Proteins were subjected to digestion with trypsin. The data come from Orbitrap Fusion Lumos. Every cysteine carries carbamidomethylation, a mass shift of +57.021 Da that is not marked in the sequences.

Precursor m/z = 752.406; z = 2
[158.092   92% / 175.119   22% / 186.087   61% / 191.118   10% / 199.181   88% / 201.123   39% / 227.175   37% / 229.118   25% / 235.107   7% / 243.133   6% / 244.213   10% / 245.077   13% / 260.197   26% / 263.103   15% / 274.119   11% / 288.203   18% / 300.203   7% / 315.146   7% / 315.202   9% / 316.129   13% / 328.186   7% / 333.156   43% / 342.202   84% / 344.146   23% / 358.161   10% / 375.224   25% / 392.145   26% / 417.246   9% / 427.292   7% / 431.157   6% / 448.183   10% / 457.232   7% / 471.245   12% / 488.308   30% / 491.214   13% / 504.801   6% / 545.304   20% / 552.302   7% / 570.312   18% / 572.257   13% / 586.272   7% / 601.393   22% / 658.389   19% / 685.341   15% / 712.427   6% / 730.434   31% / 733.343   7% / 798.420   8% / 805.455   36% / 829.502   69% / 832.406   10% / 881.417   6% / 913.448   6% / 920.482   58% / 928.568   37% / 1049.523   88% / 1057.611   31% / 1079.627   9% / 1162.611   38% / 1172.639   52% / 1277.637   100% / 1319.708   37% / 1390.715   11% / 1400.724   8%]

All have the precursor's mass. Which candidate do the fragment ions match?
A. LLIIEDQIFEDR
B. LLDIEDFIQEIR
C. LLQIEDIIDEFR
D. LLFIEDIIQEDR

Option B: LLDIEDFIQEIR.

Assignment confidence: 0.99
Peaks accounted for:
| m/z | ion |
|---|---|
| 158.092 | y1-NH3 |
| 175.119 | y1 |
| 199.181 | a2 |
| 201.123 | internal LD-CO |
| 227.175 | b2 |
| 229.118 | internal LD |
| 235.107 | internal DF-CO |
| 243.133 | internal IE |
| 245.077 | internal ED |
| 263.103 | internal DF |
| 288.203 | y2 |
| 342.202 | b3 |
| 358.161 | internal DIE |
| 392.145 | internal EDF |
| 417.246 | y3 |
| 471.245 | internal LDIE |
| 545.304 | y4 |
| 658.389 | y5 |
| 805.455 | y6 |
| 920.482 | y7 |
| 1049.523 | y8 |
| 1162.611 | y9 |
| 1277.637 | y10 |
| 1390.715 | y11 |